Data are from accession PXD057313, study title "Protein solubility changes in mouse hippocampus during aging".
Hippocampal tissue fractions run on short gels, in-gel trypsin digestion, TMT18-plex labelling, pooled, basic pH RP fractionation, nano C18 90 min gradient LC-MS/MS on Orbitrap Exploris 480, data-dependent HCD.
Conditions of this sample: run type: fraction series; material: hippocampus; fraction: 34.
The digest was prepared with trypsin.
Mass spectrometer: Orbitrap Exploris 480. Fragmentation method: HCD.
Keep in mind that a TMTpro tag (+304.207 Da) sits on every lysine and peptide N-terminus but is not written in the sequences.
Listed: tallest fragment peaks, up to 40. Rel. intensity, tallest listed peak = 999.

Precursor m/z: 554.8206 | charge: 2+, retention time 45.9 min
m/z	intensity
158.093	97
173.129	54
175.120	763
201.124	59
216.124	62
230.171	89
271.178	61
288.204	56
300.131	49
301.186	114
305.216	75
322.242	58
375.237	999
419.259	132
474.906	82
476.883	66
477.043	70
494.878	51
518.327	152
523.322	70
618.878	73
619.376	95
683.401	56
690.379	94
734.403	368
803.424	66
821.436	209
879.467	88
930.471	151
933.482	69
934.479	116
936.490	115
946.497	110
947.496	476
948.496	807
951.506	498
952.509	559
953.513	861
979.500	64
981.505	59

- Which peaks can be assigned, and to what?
  175.120 → y(1) +R
288.204 → y(2) +L
375.237 → y(3) +S
690.379 → y(6) +VTD
419.259 → b(1) +N
518.327 → b(2) +V
619.376 → b(3) +T
734.403 → b(4) +D
821.436 → b(5) +S
158.093 → y(1)-NH3
271.178 → y(2)-NH3
803.424 → b(5)-H2O
305.216 → intact tag

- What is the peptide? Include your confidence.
  1. NVTDSLR, probability 0.99